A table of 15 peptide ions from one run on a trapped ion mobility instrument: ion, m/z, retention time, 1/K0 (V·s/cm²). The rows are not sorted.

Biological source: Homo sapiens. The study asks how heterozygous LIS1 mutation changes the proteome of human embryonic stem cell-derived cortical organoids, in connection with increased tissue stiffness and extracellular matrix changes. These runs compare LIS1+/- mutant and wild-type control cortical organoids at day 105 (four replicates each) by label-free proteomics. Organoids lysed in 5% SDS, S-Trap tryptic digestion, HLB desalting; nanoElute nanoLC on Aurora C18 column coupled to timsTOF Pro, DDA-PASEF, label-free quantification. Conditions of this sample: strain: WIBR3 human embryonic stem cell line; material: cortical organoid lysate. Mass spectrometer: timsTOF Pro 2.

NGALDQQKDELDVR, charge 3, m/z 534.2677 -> 1/K0 0.814, RT 25.6 min
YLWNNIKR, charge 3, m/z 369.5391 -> 1/K0 0.688, RT 32.4 min
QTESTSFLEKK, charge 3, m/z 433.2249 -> 1/K0 0.722, RT 14.6 min
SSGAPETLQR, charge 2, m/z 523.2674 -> 1/K0 0.819, RT 10.6 min
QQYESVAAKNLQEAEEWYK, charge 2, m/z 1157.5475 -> 1/K0 1.218, RT 54.9 min
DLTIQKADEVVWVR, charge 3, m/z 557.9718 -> 1/K0 0.820, RT 56.6 min
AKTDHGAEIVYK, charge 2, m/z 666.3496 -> 1/K0 0.921, RT 9.1 min
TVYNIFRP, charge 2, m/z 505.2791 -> 1/K0 0.802, RT 47.6 min
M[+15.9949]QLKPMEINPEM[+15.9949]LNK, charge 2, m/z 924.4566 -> 1/K0 1.083, RT 41.7 min
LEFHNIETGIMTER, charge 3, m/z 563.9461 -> 1/K0 0.779, RT 51.0 min
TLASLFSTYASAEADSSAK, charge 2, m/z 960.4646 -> 1/K0 1.123, RT 65.3 min
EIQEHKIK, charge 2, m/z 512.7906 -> 1/K0 0.807, RT 2.6 min
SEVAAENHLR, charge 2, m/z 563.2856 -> 1/K0 0.876, RT 8.3 min
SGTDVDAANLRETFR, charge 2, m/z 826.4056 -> 1/K0 1.047, RT 36.9 min
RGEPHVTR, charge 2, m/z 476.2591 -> 1/K0 0.759, RT 0.4 min